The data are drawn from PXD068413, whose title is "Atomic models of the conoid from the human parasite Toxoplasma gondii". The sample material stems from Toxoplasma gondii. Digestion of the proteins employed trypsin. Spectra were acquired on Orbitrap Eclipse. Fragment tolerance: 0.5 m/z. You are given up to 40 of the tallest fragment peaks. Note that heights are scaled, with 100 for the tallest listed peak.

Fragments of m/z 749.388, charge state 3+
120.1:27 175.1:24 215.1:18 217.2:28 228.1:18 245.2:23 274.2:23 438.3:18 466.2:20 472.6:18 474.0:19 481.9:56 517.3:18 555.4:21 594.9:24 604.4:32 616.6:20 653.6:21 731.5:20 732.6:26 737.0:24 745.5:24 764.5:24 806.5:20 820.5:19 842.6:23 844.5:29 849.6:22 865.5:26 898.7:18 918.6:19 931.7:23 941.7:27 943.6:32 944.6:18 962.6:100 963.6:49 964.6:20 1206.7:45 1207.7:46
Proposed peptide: ELLGLGDSGVVPFPTC[Carbamidomethyl]GTLASR (prob. 99%)
PTMs: carbamidomethylation on C16
Elemental formula: C98H160N26O32S
Theoretical neutral mass: 2245.1413 Da
Bond coverage: 10 of 21
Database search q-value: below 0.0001
Protein match: RNA pseudouridine synthase superfamily protein (TGME49_306660, S8EVM2)
Organism: Toxoplasma gondii
Measured neutral mass: 2245.142 Da
Fragment matches:
120.1 27 imm. F
175.1 24 y1
215.1 18 unknown
217.2 28 unknown
228.1 18 unknown
245.2 23 y2-NH3
274.2 23 y5^2
438.3 18 unknown
466.2 20 unknown
472.6 18 unknown
474.0 19 unknown
481.9 56 y9^2
517.3 18 unknown
555.4 21 y10^2 or a6
594.9 24 y11-H2O^2
604.4 32 y6
616.6 20 unknown
653.6 21 y12^2
731.5 20 y14^2
732.6 26 unknown
737.0 24 unknown
745.5 24 unknown
764.5 24 y7
806.5 20 unknown
820.5 19 unknown
842.6 23 b9
844.5 29 unknown
849.6 22 unknown
865.5 26 y8
898.7 18 unknown
918.6 19 unknown
931.7 23 unknown
941.7 27 b10
943.6 32 unknown
944.6 18 unknown
962.6 100 y9
963.6 49 y9 13C
964.6 20 unknown
1206.7 45 y11
1207.7 46 unknown